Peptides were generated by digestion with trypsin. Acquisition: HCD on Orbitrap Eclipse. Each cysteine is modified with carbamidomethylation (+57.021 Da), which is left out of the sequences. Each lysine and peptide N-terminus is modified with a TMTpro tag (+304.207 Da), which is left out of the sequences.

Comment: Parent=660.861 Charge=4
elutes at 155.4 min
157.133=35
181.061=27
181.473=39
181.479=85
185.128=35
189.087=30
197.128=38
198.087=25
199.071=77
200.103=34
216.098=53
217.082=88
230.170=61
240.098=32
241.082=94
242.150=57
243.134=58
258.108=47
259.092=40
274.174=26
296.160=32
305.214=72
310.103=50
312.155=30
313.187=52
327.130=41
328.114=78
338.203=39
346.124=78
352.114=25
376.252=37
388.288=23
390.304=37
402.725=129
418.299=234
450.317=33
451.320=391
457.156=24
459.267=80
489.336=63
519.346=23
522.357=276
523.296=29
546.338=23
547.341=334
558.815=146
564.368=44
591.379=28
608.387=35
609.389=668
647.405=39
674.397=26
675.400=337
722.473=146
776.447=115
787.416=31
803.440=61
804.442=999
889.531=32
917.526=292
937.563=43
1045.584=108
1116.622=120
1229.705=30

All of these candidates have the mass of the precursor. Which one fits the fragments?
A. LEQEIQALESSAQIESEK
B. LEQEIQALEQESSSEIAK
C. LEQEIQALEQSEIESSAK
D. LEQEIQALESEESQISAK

(D)

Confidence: very high
Peak identities:
internal-AL-CO 157.133
internal-AL 185.128
internal-ES-CO 189.087
internal-SQ-H2O 198.087
internal-ES-H2O 199.071
internal-QA 200.103
internal-SQ 216.098
internal-ES 217.082
internal-EQ-H2O 240.098
internal-EE-H2O 241.082
internal-IQ 242.150
internal-EI 243.134
internal-EQ 258.108
internal-EE 259.092
intact tag 305.214
internal-IQA 313.187
internal-ESE-H2O 328.114
internal-ESE 346.124
a1 390.304
b1 418.299
y1 451.320
a2 519.346
y2 522.357
b2 547.341
y3-H2O 591.379
y3 609.389
a3 647.405
b3 675.400
y4 722.473
a4 776.447
b4-NH3 787.416
b4 804.442
a5 889.531
b5 917.526
y6 937.563
b6 1045.584
b7 1116.622
b8 1229.705